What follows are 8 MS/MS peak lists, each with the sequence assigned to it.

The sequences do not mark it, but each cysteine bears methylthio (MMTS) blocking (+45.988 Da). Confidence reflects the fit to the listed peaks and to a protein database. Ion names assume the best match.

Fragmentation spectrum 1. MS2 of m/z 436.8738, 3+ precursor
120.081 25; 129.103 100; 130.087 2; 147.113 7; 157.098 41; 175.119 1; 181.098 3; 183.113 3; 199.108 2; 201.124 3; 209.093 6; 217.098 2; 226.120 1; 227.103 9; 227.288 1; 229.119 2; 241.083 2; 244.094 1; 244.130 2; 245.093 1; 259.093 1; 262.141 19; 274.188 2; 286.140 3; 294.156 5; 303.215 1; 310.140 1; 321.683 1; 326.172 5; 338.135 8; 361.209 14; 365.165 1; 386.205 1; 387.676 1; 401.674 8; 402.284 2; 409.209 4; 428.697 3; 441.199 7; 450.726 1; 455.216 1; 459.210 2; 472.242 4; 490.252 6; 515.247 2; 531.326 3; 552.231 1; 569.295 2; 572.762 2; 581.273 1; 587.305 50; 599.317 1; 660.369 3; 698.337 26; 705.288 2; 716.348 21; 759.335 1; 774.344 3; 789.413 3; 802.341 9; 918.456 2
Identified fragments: 147.11 -> y(1)+, 303.22 -> y(2)+, 402.28 -> y(3)+, 531.33 -> y(4)+, 660.37 -> y(5)+, 789.41 -> y(6)+, 918.46 -> y(7)+, 581.27 -> y(9)++, 129.10 -> y(1)-H2O+, 130.09 -> y(1)-NH3+, 321.68 -> y(5)-H2O++, 386.21 -> y(6)-H2O++, 450.73 -> y(7)-H2O++, 515.25 -> y(8)-H2O++, 572.76 -> y(9)-NH3++, 245.09 -> b(2)-NH3+, 120.08 -> immonium F
Shortlist: {"FNEEEEEVRK": "fairly confident"}
Backbone bonds with an ion: 8 of 9

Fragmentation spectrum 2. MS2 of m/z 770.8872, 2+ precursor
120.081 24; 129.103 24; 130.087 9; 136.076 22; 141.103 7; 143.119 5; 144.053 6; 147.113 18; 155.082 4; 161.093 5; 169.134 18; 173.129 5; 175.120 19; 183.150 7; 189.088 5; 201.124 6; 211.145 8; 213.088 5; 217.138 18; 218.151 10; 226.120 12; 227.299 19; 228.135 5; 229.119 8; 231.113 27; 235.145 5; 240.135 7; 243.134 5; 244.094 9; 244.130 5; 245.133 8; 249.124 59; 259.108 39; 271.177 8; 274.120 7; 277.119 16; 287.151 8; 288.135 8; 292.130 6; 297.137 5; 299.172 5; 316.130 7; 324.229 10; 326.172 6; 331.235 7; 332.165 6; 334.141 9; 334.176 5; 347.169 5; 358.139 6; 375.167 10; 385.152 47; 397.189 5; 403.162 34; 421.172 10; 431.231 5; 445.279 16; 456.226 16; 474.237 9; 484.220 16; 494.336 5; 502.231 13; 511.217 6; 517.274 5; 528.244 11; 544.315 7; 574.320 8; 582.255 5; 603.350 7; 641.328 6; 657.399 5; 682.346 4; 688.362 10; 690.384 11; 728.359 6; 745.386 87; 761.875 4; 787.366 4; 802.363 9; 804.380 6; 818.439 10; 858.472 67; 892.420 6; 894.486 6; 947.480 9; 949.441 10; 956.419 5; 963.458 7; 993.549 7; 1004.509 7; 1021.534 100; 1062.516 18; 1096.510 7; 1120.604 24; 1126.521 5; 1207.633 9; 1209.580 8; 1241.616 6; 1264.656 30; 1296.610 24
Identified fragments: 147.11 -> y(1)+, 218.15 -> y(2)+, 331.24 -> y(3)+, 445.28 -> y(4)+, 574.32 -> y(5)+, 688.36 -> y(6)+, 745.39 -> y(7)+, 858.47 -> y(8)+, 1021.53 -> y(9)+, 1120.60 -> y(10)+, 1207.63 -> y(11)+, 1264.66 -> y(12)+, 277.12 -> b(2)+, 334.14 -> b(3)+, 421.17 -> b(4)+, 129.10 -> y(1)-H2O+, 130.09 -> y(1)-NH3+, 201.12 -> y(2)-NH3+, 728.36 -> y(7)-NH3+, 1004.51 -> y(9)-NH3+, 259.11 -> b(2)-H2O+, 316.13 -> b(3)-H2O+, 403.16 -> b(4)-H2O+, 502.23 -> b(5)-H2O+, 949.44 -> b(9)-H2O+, 249.12 -> a(2)+, 761.88 -> precursor-H2O++, 226.12 -> int(GSV-H2O), 228.14 -> int(NL), 244.09 -> int(NE), 244.13 -> int(GSV), 274.12 -> int(FGS-H2O), 292.13 -> int(FGS), 299.17 -> int(NLA), 334.18 -> int(YLG), 358.14 -> int(NEN), 120.08 -> immonium F, 136.08 -> immonium Y
Shortlist: {"EFGSVYLGNENLAK": "confident"}
Backbone bonds with an ion: 12 of 13

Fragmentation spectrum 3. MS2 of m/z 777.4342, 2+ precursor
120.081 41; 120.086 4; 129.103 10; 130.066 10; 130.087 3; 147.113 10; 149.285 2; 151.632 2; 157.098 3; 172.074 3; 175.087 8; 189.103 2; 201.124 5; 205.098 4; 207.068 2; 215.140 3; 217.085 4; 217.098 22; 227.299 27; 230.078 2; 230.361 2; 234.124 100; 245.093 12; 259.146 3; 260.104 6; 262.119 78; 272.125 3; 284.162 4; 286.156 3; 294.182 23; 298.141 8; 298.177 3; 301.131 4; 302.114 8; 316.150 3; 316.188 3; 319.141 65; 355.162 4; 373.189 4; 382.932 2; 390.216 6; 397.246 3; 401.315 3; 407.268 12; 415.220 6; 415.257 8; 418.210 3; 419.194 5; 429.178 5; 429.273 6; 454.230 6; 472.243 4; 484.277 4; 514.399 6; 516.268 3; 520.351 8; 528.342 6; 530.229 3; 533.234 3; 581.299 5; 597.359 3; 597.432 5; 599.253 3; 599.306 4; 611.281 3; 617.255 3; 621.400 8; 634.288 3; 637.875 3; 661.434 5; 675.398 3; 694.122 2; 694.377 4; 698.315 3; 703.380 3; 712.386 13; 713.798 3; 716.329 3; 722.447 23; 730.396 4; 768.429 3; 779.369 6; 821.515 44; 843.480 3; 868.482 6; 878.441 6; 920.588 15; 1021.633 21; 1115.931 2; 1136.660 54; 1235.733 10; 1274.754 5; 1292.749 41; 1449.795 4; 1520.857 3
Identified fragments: 147.11 -> y(1)+, 294.18 -> y(2)+, 407.27 -> y(3)+, 520.35 -> y(4)+, 621.40 -> y(5)+, 722.45 -> y(6)+, 821.52 -> y(7)+, 920.59 -> y(8)+, 1021.63 -> y(9)+, 1136.66 -> y(10)+, 1235.73 -> y(11)+, 1292.75 -> y(12)+, 262.12 -> b(2)+, 319.14 -> b(3)+, 418.21 -> b(4)+, 533.23 -> b(5)+, 634.29 -> b(6)+, 129.10 -> y(1)-H2O+, 130.09 -> y(1)-NH3+, 637.88 -> y(12)-H2O++, 245.09 -> b(2)-NH3+, 301.13 -> b(3)-H2O+, 302.11 -> b(3)-NH3+, 617.26 -> b(6)-NH3+, 716.33 -> b(7)-NH3+, 234.12 -> a(2)+, 390.22 -> a(4)+, 768.43 -> precursor-H2O++, 157.10 -> int(GV), 201.12 -> int(TV), 205.10 -> int(FG), 215.14 -> int(TL), 272.13 -> int(GVD), 298.14 -> int(VDT-H2O), 298.18 -> int(TTL-H2O), 316.15 -> int(VDT), 316.19 -> int(TTL), 415.22 -> int(VDTV), 415.26 -> int(VTTL), 419.19 -> int(FGVD), 429.27 -> int(TTLI), 120.08 -> immonium F
Shortlist: {"NFGVDTVVTTLIFK": "confident"}
Backbone bonds with an ion: 12 of 13

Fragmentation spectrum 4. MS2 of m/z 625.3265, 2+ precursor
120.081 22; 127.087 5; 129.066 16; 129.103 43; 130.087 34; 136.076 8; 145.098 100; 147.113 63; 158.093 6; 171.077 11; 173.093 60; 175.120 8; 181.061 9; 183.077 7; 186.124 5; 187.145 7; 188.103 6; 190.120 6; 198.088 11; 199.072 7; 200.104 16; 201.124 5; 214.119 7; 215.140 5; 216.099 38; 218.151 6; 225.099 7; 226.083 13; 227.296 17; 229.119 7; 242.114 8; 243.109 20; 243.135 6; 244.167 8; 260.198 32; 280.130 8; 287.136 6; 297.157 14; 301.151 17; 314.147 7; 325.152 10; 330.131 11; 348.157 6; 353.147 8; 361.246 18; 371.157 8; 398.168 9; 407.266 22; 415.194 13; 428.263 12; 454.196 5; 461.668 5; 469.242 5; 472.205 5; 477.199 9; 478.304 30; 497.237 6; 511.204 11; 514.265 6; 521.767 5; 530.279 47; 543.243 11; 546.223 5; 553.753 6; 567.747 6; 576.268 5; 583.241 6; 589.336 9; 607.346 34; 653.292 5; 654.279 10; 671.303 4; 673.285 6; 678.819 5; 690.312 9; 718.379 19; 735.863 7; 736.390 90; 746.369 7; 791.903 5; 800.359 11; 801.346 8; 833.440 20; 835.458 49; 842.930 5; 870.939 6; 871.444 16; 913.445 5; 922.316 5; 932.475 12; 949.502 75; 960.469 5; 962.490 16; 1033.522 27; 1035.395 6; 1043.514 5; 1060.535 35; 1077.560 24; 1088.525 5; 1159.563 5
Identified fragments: 147.11 -> y(1)+, 260.20 -> y(2)+, 407.27 -> y(3)+, 478.30 -> y(4)+, 607.35 -> y(5)+, 736.39 -> y(6)+, 835.46 -> y(7)+, 949.50 -> y(8)+, 1077.56 -> y(9)+, 173.09 -> b(2)+, 301.15 -> b(3)+, 415.19 -> b(4)+, 514.27 -> b(5)+, 129.10 -> y(1)-H2O+, 130.09 -> y(1)-NH3+, 589.34 -> y(5)-H2O+, 718.38 -> y(6)-H2O+, 932.48 -> y(8)-NH3+, 1060.54 -> y(9)-NH3+, 530.28 -> y(9)-H2O++, 398.17 -> b(4)-NH3+, 497.24 -> b(5)-NH3+, 145.10 -> a(2)+, 186.12 -> int(NV-CO), 200.10 -> int(AQ), 201.12 -> int(VE-CO), 214.12 -> int(NV), 229.12 -> int(VE), 243.11 -> int(QN), 314.15 -> int(AQN), 330.13 -> int(EEA), 348.16 -> int(EAF), 472.21 -> int(NVEE), 477.20 -> int(EEAF), 120.08 -> immonium F
Shortlist: {"TAQNVEEAFIK": "confident"}
Backbone bonds with an ion: 9 of 10; Taxon: Arabidopsis thaliana

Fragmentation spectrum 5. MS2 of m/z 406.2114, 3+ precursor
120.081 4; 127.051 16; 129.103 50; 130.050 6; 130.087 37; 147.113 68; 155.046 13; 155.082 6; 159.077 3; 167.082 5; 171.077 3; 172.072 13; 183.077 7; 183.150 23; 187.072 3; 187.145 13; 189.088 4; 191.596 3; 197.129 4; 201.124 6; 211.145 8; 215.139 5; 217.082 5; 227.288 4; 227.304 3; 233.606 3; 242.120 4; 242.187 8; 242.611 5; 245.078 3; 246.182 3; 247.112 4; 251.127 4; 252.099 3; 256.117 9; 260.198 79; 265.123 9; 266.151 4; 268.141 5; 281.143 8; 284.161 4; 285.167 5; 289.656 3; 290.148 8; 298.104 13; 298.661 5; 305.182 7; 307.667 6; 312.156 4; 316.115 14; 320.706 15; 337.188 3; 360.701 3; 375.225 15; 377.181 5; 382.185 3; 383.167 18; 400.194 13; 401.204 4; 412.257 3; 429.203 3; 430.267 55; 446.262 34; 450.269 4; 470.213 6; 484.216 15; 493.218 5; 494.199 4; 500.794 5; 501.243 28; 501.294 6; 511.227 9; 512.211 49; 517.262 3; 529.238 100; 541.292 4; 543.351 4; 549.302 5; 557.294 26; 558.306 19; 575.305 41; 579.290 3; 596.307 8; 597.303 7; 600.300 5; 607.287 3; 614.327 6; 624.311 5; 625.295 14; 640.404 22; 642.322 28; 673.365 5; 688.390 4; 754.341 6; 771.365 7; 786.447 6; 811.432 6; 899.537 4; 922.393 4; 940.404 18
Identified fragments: 147.11 -> y(1)+, 260.20 -> y(2)+, 375.23 -> y(3)+, 446.26 -> y(4)+, 575.31 -> y(5)+, 688.39 -> y(6)+, 285.17 -> b(2)+, 400.19 -> b(3)+, 529.24 -> b(4)+, 265.12 -> b(4)++, 642.32 -> b(5)+, 771.37 -> b(6)+, 129.10 -> y(1)-H2O+, 130.09 -> y(1)-NH3+, 242.19 -> y(2)-H2O+, 557.29 -> y(5)-H2O+, 268.14 -> b(2)-NH3+, 382.19 -> b(3)-H2O+, 383.17 -> b(3)-NH3+, 191.60 -> b(3)-H2O++, 511.23 -> b(4)-H2O+, 512.21 -> b(4)-NH3+, 256.12 -> b(4)-H2O++, 624.31 -> b(5)-H2O+, 625.30 -> b(5)-NH3+, 754.34 -> b(6)-NH3+, 377.18 -> b(6)-H2O++, 940.40 -> b(8)-NH3+, 470.21 -> b(8)-H2O++, 501.24 -> a(4)+, 614.33 -> a(5)+, 159.08 -> int(AD-CO), 187.07 -> int(AD), 217.08 -> int(DE-CO), 245.08 -> int(DE), 298.10 -> int(EAD-H2O), 316.12 -> int(EAD)
Shortlist: {"QRDELEADLK": "confident"}
Backbone bonds with an ion: 8 of 9

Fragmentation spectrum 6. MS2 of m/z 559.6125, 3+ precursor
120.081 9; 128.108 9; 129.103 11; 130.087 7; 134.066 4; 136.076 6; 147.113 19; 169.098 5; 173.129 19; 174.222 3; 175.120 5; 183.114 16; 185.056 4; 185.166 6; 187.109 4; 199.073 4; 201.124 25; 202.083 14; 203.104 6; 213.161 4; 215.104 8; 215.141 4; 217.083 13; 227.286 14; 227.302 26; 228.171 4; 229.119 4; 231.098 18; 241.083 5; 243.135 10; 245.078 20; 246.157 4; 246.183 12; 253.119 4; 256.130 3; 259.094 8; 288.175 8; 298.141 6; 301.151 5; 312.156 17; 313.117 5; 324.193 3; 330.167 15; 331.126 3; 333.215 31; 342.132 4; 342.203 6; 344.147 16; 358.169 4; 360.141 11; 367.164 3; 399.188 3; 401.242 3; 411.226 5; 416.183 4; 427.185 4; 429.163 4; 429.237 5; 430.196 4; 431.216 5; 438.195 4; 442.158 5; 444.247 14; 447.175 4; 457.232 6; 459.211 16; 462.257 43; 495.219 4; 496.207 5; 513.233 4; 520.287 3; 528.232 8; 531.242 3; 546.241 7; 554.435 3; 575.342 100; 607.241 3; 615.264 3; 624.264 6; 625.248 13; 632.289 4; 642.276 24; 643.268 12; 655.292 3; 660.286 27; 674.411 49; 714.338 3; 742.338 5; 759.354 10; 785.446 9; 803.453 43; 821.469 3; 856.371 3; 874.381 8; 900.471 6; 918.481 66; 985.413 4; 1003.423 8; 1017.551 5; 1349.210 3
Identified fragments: 147.11 -> y(1)+, 246.18 -> y(2)+, 333.22 -> y(3)+, 462.26 -> y(4)+, 575.34 -> y(5)+, 288.18 -> y(5)++, 674.41 -> y(6)+, 803.45 -> y(7)+, 918.48 -> y(8)+, 1017.55 -> y(9)+, 201.12 -> b(2)+, 330.17 -> b(3)+, 459.21 -> b(4)+, 546.24 -> b(5)+, 660.29 -> b(6)+, 759.35 -> b(7)+, 874.38 -> b(8)+, 1003.42 -> b(9)+, 129.10 -> y(1)-H2O+, 130.09 -> y(1)-NH3+, 228.17 -> y(2)-H2O+, 444.25 -> y(4)-H2O+, 785.45 -> y(7)-H2O+, 900.47 -> y(8)-H2O+, 183.11 -> b(2)-H2O+, 312.16 -> b(3)-H2O+, 528.23 -> b(5)-H2O+, 642.28 -> b(6)-H2O+, 856.37 -> b(8)-H2O+, 985.41 -> b(9)-H2O+, 173.13 -> a(2)+, 431.22 -> a(4)+, 632.29 -> a(6)+, 169.10 -> int(SV-H2O), 185.17 -> int(VI-CO), 187.11 -> int(SV), 199.07 -> int(ES-H2O), 202.08 -> int(SN), 203.10 -> int(TE-CO), 213.16 -> int(VI), 215.10 -> int(VD), 215.14 -> int(IE-CO), 217.08 -> int(ES), 229.12 -> int(EV), 231.10 -> int(TE), 241.08 -> int(EE-H2O), 243.14 -> int(IE), 245.08 -> int(DE), 259.09 -> int(EE), 301.15 -> int(SNV), 313.12 -> int(ESN-H2O), 324.19 -> int(EVI-H2O), 331.13 -> int(ESN), 342.13 -> int(TEE-H2O), 342.20 -> int(EVI), 344.15 -> int(VDE), 360.14 -> int(TEE), 429.24 -> int(VIES), 430.20 -> int(ESNV), 447.18 -> int(TEES), 457.23 -> int(DEVI)
Shortlist: {"VTEESNVDEVIESVK": "confident"}
Backbone bonds with an ion: 13 of 14

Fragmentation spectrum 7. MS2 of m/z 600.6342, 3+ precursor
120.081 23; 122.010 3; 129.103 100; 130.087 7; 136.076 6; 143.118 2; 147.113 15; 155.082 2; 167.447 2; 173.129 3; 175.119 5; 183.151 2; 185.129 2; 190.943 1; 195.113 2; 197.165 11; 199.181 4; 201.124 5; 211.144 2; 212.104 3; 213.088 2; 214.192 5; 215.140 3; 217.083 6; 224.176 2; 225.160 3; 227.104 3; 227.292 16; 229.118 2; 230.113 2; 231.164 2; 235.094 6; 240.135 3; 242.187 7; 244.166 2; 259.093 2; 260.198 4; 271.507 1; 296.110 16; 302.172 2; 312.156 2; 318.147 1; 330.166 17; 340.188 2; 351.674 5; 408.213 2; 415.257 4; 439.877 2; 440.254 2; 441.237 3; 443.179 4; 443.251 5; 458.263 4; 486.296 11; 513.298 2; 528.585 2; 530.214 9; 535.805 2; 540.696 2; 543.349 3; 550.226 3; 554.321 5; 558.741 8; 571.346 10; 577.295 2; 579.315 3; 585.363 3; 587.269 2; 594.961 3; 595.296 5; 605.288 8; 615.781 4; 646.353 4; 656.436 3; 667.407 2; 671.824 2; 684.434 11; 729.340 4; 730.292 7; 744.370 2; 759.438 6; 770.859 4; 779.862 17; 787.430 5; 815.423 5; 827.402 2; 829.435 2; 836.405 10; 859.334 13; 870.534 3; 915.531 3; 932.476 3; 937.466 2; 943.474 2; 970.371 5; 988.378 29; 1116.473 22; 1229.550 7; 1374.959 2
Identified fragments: 147.11 -> y(1)+, 296.11 -> y(2)+, 443.18 -> y(3)+, 530.21 -> y(4)+, 730.29 -> y(6)+, 859.33 -> y(7)+, 988.38 -> y(8)+, 1116.47 -> y(9)+, 558.74 -> y(9)++, 1229.55 -> y(10)+, 671.82 -> y(11)++, 729.34 -> y(12)++, 779.86 -> y(13)++, 836.41 -> y(14)++, 242.19 -> b(2)+, 458.26 -> b(4)+, 571.35 -> b(5)+, 684.43 -> b(6)+, 535.81 -> b(9)++, 827.40 -> b(14)++, 129.10 -> y(1)-H2O+, 130.09 -> y(1)-NH3+, 970.37 -> y(8)-H2O+, 550.23 -> y(9)-NH3++, 770.86 -> y(13)-H2O++, 224.18 -> b(2)-H2O+, 225.16 -> b(2)-NH3+, 440.25 -> b(4)-H2O+, 441.24 -> b(4)-NH3+, 554.32 -> b(5)-NH3+, 667.41 -> b(6)-NH3+, 214.19 -> a(2)+, 543.35 -> a(5)+, 656.44 -> a(6)+, 594.96 -> precursor-NH3+++, 201.12 -> int(DI-CO), 215.14 -> int(IT), 217.08 -> int(TD), 229.12 -> int(DI), 259.09 -> int(EE), 312.16 -> int(ITD-H2O), 330.17 -> int(ITD), 443.25 -> int(ITDI), 120.08 -> immonium F, 595.30 -> precursor-NH3+++ 13C
Shortlist: {"KITDIIKEEEASFCK": "confident"}
Backbone bonds with an ion: 13 of 14

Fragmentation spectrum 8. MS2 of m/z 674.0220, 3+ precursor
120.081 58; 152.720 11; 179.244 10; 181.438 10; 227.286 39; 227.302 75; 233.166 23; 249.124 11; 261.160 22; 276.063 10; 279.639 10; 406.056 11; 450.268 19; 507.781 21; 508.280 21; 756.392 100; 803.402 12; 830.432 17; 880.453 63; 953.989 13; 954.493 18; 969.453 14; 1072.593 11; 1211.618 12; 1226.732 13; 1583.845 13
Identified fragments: 450.27 -> y(8)++, 507.78 -> y(9)++, 756.39 -> y(13)++, 880.45 -> y(15)++, 953.99 -> y(16)++, 261.16 -> b(2)+, 1211.62 -> y(11)-NH3+, 233.17 -> a(2)+, 249.12 -> int(FT), 120.08 -> immonium F, 508.28 -> y(9)++ 13C, 954.49 -> y(16)++ 13C
Shortlist: {"IFTFPWVDDRPVMLGAR": "fairly confident"}
Backbone bonds with an ion: 5 of 16; Taxon: Arabidopsis thaliana

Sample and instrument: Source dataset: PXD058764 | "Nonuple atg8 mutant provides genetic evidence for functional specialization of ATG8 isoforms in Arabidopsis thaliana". Species of origin: Arabidopsis thaliana. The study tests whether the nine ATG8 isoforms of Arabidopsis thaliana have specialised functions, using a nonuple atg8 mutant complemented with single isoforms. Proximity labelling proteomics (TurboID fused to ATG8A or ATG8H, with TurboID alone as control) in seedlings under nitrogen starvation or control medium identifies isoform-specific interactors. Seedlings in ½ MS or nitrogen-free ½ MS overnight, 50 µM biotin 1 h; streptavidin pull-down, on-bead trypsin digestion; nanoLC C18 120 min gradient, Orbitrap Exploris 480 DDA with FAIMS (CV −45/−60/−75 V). Sample conditions: strain: Col-0; material: seedlings, 7-day-old; extract: streptavidin pull-down of biotinylated proteins, on-bead trypsin digest. Digestion protease: trypsin. Peptides were fragmented with HCD and the spectra were recorded on Orbitrap Exploris 480.